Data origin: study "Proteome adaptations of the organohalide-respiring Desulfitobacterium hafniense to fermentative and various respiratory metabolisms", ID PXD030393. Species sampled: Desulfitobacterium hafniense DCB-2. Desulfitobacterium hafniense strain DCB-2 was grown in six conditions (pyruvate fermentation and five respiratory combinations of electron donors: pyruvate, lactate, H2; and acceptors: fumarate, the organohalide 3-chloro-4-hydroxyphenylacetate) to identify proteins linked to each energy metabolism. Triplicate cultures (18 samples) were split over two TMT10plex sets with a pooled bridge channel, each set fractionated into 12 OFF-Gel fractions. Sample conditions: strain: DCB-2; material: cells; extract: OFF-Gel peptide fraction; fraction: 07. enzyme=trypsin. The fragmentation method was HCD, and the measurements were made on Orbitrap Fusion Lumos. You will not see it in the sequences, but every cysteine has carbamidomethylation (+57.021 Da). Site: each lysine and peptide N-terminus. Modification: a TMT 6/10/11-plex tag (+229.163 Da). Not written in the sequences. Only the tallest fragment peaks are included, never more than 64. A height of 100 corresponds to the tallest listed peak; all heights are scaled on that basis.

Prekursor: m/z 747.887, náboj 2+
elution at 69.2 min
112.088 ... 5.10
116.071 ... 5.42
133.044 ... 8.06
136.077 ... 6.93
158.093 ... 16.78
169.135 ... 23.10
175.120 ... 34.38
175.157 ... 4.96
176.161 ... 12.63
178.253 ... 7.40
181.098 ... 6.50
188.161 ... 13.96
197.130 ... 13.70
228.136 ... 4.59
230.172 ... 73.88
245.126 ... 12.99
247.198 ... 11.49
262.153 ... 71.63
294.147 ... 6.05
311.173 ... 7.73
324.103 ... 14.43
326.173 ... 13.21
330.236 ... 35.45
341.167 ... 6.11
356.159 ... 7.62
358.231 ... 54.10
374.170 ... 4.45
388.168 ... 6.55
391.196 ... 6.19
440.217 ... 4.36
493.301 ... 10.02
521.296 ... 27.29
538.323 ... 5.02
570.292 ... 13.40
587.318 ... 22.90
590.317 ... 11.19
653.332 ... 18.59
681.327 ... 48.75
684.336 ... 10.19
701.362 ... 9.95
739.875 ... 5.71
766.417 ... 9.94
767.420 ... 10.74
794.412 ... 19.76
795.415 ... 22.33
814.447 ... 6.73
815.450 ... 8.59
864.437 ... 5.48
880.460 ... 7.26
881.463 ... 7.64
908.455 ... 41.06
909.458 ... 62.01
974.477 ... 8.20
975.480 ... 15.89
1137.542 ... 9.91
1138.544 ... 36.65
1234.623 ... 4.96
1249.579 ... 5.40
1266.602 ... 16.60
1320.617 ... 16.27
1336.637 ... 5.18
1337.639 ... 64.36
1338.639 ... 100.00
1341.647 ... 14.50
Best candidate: QYCINPVESR
ID confidence: confident
Modifications: only the fixed ones
Calculated mass: 1493.7500 Da
Explained intensity: 58%
Backbone bonds with an ion: 8 of 9
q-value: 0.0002
Source protein: Phosphoribosylformylglycinamidine synthase (Dhaf_1471, B8FNZ8)
Residues: 139-148
Protein's organism: Desulfitobacterium hafniense
Identified fragments:
112.088 ... 5.10 = Imm-R-NH3
116.071 ... 5.42 = unassigned
133.044 ... 8.06 = Imm-C(cam)
136.077 ... 6.93 = Imm-Y
158.093 ... 16.78 = y1-NH3+
169.135 ... 23.10 = int. PV-CO
175.120 ... 34.38 = y1+
175.157 ... 4.96 = unassigned
176.161 ... 12.63 = unassigned
178.253 ... 7.40 = unassigned
181.098 ... 6.50 = unassigned
188.161 ... 13.96 = unassigned
197.130 ... 13.70 = int. PV
228.136 ... 4.59 = int. IN
230.172 ... 73.88 = cleaved tag
245.126 ... 12.99 = y2-NH3+
247.198 ... 11.49 = unassigned
262.153 ... 71.63 = y2+
294.147 ... 6.05 = unassigned
311.173 ... 7.73 = int. NPV
324.103 ... 14.43 = int. YC
326.173 ... 13.21 = int. PVE
330.236 ... 35.45 = a1+
341.167 ... 6.11 = unassigned
356.159 ... 7.62 = unassigned
358.231 ... 54.10 = b1+
374.170 ... 4.45 = y3-NH3+
388.168 ... 6.55 = int. CIN
391.196 ... 6.19 = y3+
440.217 ... 4.36 = int. NPVE
493.301 ... 10.02 = a2+
521.296 ... 27.29 = b2+
538.323 ... 5.02 = unassigned
570.292 ... 13.40 = y5-NH3+
587.318 ... 22.90 = y5+
590.317 ... 11.19 = unassigned
653.332 ... 18.59 = a3+
681.327 ... 48.75 = b3+
684.336 ... 10.19 = y6-NH3+
701.362 ... 9.95 = y6+
739.875 ... 5.71 = unassigned
766.417 ... 9.94 = a4+
767.420 ... 10.74 = unassigned
794.412 ... 19.76 = b4+
795.415 ... 22.33 = unassigned
814.447 ... 6.73 = y7+
815.450 ... 8.59 = unassigned
864.437 ... 5.48 = unassigned
880.460 ... 7.26 = a5+
881.463 ... 7.64 = a5+ isotope
908.455 ... 41.06 = b5+
909.458 ... 62.01 = unassigned
974.477 ... 8.20 = y8+
975.480 ... 15.89 = unassigned
1137.542 ... 9.91 = y9+
1138.544 ... 36.65 = unassigned
1234.623 ... 4.96 = unassigned
1249.579 ... 5.40 = unassigned
1266.602 ... 16.60 = unassigned
1320.617 ... 16.27 = unassigned
1336.637 ... 5.18 = unassigned
1337.639 ... 64.36 = unassigned
1338.639 ... 100.00 = unassigned
1341.647 ... 14.50 = unassigned